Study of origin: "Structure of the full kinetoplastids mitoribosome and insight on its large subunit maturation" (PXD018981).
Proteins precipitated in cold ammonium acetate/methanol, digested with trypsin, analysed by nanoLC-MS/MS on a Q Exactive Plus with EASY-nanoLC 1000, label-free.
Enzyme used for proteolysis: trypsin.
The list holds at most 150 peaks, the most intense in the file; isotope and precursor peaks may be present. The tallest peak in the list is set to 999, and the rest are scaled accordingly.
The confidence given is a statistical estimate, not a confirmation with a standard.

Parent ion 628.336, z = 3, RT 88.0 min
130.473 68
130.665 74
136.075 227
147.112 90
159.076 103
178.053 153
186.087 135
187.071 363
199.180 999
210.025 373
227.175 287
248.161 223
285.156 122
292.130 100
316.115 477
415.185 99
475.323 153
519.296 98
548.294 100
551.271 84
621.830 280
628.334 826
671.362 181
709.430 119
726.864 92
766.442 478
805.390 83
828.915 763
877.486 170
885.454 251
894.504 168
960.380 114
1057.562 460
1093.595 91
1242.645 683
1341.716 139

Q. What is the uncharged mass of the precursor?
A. Evaluating 3 × (m/z − 1.00728) gives 1881.986 Da.

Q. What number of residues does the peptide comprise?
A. The peptide is 17 residues long.

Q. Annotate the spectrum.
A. y1 +K 147.112; y2 +T 248.161; y4 +KV 475.323; y6 +AY 709.430; y7 +G 766.442; y8 +Q 894.504; y9 +Y 1057.562; y11 +GQ 1242.645; y11++ 621.830; y12 +V 1341.716; y12++ 671.362; y15++ +GEE 828.915; y16++ +L 885.454; b2 +IL 227.175; a2 199.180; prec+++ 628.334; int(GE-CO) 159.076; int(GQ) 186.087; int(GE) 187.071; int(VGQ) 285.156; int(QY) 292.130; int(GEE) 316.115; int(GEEV) 415.185; Imm-Y 136.075

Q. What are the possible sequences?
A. ILGEEVGQYQGAYKVTK (0.99)

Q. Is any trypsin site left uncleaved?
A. Cleavage was missed after K14, for a total of 1.